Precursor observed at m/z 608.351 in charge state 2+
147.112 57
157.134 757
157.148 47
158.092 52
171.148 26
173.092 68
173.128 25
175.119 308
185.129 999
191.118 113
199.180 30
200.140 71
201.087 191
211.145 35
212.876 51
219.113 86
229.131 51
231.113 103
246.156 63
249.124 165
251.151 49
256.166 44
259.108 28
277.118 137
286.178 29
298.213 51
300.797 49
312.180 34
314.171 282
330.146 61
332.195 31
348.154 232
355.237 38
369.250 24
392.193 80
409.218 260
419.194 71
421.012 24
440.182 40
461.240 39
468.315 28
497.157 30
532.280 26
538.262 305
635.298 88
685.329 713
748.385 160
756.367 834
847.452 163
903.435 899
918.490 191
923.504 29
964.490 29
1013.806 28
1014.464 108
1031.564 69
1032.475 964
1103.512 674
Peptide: IAIAVLEETTR (confidence 99%)
Share of listed intensity explained: 28%
Backbone bonds with an ion: 6 of 10
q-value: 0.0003
Matched peaks:
a2 157.134
y1-NH3 158.092
y1 175.119
b2 185.129
AIA internal 256.166
b3 298.213
AIAV internal 355.237
b4 369.250
b5 468.315
y5 635.298
y6 748.385
y7 847.452
y8 918.490
Probable co-eluting peptide: IAEFAFEYAR [z=2] - y2 246.156, b3 314.171, y3 409.218, b4 461.240, b5 532.280, y4 538.262, y5 685.329, y6 756.367, y7 903.435, y8 1032.475, y9 1103.512

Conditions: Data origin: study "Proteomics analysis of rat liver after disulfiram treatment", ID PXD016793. The biological material was derived from Rattus norvegicus. The proteins had been digested by trypsin. Spectra from Q Exactive, fragmentation method HCD.